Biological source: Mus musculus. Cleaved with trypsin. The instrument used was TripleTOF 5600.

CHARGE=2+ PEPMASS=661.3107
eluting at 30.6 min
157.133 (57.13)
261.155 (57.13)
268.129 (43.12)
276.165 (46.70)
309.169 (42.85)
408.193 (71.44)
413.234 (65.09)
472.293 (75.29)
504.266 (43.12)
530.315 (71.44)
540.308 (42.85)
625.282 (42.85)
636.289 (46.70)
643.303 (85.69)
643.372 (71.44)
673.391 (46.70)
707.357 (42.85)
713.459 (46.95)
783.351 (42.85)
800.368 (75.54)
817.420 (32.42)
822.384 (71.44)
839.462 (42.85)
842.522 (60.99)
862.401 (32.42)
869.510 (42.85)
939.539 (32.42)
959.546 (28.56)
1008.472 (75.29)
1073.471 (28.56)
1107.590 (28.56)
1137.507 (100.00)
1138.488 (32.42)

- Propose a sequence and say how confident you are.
  AIEDADWIM(ox)NK
ID confidence: 99%
Other contenders: none close

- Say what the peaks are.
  {"261.155": "y2", "408.193": "y3", "707.357": "y5", "822.384": "y6", "157.133": "a2"}

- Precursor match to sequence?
  The error is +3.7 ppm relative to the theoretical m/z of 661.3083.